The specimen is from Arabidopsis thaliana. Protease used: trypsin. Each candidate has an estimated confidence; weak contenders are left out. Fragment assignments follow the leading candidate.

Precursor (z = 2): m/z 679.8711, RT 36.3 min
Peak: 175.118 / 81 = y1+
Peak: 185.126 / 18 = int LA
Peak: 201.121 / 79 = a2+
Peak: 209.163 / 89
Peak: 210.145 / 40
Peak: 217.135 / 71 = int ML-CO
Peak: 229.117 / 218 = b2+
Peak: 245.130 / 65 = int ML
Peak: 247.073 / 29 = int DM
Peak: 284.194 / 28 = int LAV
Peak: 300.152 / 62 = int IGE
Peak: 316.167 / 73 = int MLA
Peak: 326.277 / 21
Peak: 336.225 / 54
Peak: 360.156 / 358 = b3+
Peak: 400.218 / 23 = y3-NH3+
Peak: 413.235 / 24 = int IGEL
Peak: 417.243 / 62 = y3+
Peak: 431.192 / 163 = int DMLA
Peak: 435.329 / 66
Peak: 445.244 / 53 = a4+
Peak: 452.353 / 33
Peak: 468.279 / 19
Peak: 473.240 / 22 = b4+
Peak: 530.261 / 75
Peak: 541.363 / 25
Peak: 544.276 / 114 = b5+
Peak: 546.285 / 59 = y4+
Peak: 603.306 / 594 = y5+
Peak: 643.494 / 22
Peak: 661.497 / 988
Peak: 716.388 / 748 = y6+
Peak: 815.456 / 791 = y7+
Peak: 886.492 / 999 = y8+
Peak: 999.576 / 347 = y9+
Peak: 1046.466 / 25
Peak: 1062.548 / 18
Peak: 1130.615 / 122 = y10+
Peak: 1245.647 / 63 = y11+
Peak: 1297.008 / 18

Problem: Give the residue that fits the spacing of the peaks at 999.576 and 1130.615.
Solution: A difference of 131.039 is observed; it matches methionine (M), residue mass 131.040.

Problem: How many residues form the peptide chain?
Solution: It has 12 residues.

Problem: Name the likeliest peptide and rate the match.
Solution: LDMLAVIGELER
Posterior probability: 99%

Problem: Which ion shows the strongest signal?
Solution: You are looking at y8+ at m/z 886.492, which corresponds to the last 8 residues (AVIGELER), charge 1+.

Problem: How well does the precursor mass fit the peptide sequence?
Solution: Expected m/z 679.8710; deviation +0.1 ppm.

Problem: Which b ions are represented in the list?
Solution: b2, b3, b4 and b5.

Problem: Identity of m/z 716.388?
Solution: m/z 716.388 is identified as y6+, representing the last 6 residues (IGELER), charge 1+.